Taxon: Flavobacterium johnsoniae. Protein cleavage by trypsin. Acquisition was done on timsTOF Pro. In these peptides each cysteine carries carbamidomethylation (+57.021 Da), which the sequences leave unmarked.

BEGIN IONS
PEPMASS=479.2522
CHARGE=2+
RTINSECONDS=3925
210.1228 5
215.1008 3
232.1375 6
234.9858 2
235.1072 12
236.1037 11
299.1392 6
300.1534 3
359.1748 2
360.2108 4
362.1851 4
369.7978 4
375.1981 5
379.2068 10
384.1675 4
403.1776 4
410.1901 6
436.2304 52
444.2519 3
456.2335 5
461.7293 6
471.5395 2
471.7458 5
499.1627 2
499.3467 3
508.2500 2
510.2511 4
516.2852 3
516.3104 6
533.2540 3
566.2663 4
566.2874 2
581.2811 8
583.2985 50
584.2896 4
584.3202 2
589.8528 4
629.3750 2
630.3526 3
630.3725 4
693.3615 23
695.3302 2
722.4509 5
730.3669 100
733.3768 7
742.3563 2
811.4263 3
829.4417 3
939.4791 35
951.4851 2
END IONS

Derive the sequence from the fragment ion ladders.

The precursor has m/z 479.2522 and charge 2+, which gives a neutral mass of 956.490 Da.

y series (read from the C-terminus; start 19.018, water plus a proton):
y2 232.1375: +213.1197 = a gap, perhaps G + R, or N + V
y3 379.2068: +147.0693 = F
y4 436.2304: +57.0236 = G
y5 583.2985: +147.0681 = F
y6 730.3669: +147.0684 = F
y7 829.4417: +99.0748 = V
Delta mass, final y ion to intact peptide (MH+): 128.06 = Q

Sequence with mass gaps: QVFFGF{213.1197}.

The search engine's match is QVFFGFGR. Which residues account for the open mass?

213.1197 Da is GR, whose residues add up to 213.123.
Total: 956.487 Da calculated, 956.490 Da from the precursor.

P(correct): 99%
Fragment matches: 232.1375 y2; 379.2068 y3; 436.2304 y4; 583.2985 y5; 730.3669 y6; 829.4417 y7; 375.1981 b3; 362.1851 y3-NH3; 566.2663 y5-NH3; 210.1228 b2-H2O